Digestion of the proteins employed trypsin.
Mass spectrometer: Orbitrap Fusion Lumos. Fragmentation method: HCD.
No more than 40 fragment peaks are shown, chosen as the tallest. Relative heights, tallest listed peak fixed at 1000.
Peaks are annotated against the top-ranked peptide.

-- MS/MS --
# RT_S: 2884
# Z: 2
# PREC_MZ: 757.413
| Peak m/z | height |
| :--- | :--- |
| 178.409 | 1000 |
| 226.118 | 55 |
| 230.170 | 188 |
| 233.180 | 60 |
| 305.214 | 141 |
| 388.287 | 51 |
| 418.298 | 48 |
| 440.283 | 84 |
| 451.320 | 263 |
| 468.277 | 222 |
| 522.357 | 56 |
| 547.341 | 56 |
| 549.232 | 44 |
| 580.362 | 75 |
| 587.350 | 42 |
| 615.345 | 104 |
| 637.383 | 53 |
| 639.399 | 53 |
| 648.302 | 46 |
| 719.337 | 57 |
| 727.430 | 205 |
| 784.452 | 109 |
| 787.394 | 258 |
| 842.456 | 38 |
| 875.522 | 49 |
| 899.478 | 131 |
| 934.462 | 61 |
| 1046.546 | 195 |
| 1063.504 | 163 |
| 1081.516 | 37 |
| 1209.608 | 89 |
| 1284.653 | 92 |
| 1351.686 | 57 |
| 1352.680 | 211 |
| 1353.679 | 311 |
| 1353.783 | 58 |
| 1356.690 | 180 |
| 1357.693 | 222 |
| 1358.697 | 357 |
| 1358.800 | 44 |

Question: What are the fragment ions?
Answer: y1 +K(+304.21) at 451.320; y2 +E at 580.362; y3 +F at 727.430; y4 +D at 842.456; y5 +G at 899.478; y6 +F at 1046.546; b1 +(+304.21)-Y at 468.277; b2 +F at 615.345; b4 +GD at 787.394; b5 +F at 934.462; b6 +E at 1063.504; a1 at 440.283; a2 at 587.350; whole tag at 305.214

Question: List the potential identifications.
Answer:
#1 (+304.21)-YFGDFEK(+304.21) [near certain]

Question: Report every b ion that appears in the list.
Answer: b1, b2, b4, b5 and b6.

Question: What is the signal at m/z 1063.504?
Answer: The annotation at m/z 1063.504 is b6, which stands for the first 6 residues (YFGDFE), charge 1+.

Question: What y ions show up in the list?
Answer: y1, y2, y3, y4, y5 and y6.

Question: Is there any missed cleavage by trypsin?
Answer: No, none.